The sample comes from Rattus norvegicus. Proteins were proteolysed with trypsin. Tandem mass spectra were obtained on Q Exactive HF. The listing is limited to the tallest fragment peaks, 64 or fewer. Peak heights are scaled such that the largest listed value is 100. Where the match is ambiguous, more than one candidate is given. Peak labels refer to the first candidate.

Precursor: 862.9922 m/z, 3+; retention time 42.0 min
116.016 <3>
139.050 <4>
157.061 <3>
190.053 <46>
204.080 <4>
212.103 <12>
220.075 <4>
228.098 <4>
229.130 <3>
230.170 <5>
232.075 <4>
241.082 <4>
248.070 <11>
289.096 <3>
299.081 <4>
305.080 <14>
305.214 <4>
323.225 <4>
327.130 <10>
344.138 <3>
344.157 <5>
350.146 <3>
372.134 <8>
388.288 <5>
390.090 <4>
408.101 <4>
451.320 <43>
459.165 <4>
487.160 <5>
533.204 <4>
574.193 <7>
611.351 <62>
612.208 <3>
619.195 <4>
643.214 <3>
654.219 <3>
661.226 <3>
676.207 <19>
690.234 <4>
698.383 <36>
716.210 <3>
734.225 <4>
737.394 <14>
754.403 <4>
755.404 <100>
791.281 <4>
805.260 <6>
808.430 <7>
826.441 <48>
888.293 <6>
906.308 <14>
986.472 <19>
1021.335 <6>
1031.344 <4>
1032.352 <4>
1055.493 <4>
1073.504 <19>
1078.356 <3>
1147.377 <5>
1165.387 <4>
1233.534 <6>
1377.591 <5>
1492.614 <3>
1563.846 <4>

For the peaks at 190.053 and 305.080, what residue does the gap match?
The step is 115.027; aspartate (D) has residue mass 115.027 and matches it.

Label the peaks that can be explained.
{"y1": 451.320, "y2": 611.351, "y3": 698.383, "y4": 755.404, "y5": 826.441, "y6": 986.472, "y7": 1073.504, "y8": 1233.534, "y10": 1377.591, "y11": 1492.614, "b1": 190.053, "b2": 305.080, "b5": 676.207, "y4-H2O": 737.394, "y5-H2O": 808.430, "y7-H2O": 1055.493, "b2-CH4SO": 241.082, "b5-CH4SO": 612.208, "int. C(+57.02)A-CO": 204.080, "int. PN": 212.103, "int. C(+57.02)S-CO": 220.075, "int. C(+57.02)A": 232.075, "int. C(+57.02)S": 248.070, "int. C(+57.02)AG": 289.096, "int. DPN": 327.130, "int. PNC(+57.02)": 372.134, "int. C(+57.02)SC(+57.02)-H2O": 390.090, "int. C(+57.02)SC(+57.02)": 408.101, "int. PNC(+57.02)S": 459.165, "int. DPNC(+57.02)": 487.160, "int. PNC(+57.02)SC(+57.02)": 619.195, "int. PNC(+57.02)SC(+57.02)A": 690.234, "intact tag": 305.214}

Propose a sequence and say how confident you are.
(+42.01)-M(+15.99)DPNC(+57.02)SC(+57.02)ATDGSC(+57.02)SC(+57.02)AGSC(+57.02)K(+304.21)
Conf.: 99%